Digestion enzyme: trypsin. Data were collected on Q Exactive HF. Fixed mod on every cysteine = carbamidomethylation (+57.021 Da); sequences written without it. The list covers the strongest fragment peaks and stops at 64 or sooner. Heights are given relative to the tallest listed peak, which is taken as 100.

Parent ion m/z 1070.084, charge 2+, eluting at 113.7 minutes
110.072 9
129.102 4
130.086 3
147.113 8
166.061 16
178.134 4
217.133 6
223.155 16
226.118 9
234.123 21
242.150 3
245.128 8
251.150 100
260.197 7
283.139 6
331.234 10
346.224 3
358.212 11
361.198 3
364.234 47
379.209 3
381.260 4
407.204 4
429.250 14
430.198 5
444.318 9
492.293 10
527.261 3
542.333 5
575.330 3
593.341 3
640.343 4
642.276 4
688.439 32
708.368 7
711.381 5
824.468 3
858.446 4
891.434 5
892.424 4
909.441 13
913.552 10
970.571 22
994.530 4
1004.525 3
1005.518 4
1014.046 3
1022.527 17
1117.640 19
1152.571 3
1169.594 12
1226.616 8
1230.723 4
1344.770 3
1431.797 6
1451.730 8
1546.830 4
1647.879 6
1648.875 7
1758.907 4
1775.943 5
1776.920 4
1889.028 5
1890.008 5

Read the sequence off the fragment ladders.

Converting the precursor at m/z 1070.084 (2+) to neutral mass gives 2138.153 Da.

y-ion series, C-terminus onward, starting at 19.018 (water plus a proton):
y1 147.113: +128.095 = K
y2 260.197: +113.084 = L/I
y3 331.234: +71.037 = A
y4 444.318: +113.084 = L/I
y6 688.439: +244.121 = a gap, perhaps F + P, or L/I + M
y8 913.552: +225.113 = a gap, perhaps P + Q
y9 970.571: +57.019 = G
y10 1117.640: +147.069 = F
y11 1230.723: +113.083 = L/I
y12 1344.770: +114.047 = N
y13 1431.797: +87.027 = S
y14 1546.830: +115.033 = D
y15 1647.879: +101.049 = T
y16 1775.943: +128.064 = Q
y17 1889.028: +113.085 = L/I
Beyond the last y ion, up to the whole peptide (MH+): 250.13 = a gap, perhaps H + L/I

b series, read from the N-terminus, starting from a proton (1.007):
b2 251.150: +250.143 = a gap, perhaps H + L/I
b3 364.234: +113.084 = L/I
b4 492.293: +128.059 = Q
b5 593.341: +101.048 = T
b6 708.368: +115.027 = D
b8 909.441: +201.073 = a gap, perhaps N + S
b9 1022.527: +113.086 = L/I
b10 1169.594: +147.067 = F
b11 1226.616: +57.022 = G
b13 1451.730: +225.114 = a gap, perhaps P + Q

From these steps alone: <250.143>LQTDSNLFG<225.114><244.121>LALK. Leu and Ile weigh the same, so both are written L.

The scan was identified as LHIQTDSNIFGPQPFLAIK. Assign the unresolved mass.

- LH: calculated 250.143, observed 250.143
- PQ: calculated 225.111, observed 225.114
- PF: calculated 244.121, observed 244.121
The whole peptide comes to 2138.152 Da, against 2138.153 measured.

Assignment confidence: high
What each peak is: H immonium at 110.072, y1-H2O at 129.102, y1-NH3 at 130.086, y1 at 147.113, internal-PF-CO at 217.133, a2 at 223.155, internal-PQ at 226.118, internal-IQ at 242.150, internal-PF at 245.128, b2 at 251.150, y2 at 260.197, internal-GPQ at 283.139, y3 at 331.234, b3-H2O at 346.224, internal-PFL at 358.212, b3 at 364.234, internal-HIQ at 379.209, internal-PFLA at 429.250, y4 at 444.318, b4 at 492.293, internal-PFLAI at 542.333, b5-H2O at 575.330, b5 at 593.341, y6 at 688.439, b6 at 708.368, b8-H2O at 891.434, b8 at 909.441, y8 at 913.552, y9 at 970.571, a9 at 994.530, b9 at 1022.527, y10 at 1117.640, b10-NH3 at 1152.571, b10 at 1169.594, b11 at 1226.616, y11 at 1230.723, y12 at 1344.770, y13 at 1431.797, b13 at 1451.730, y14 at 1546.830, y15 at 1647.879, y15 iso1 at 1648.875, y16-NH3 at 1758.907, y16 at 1775.943, y17 at 1889.028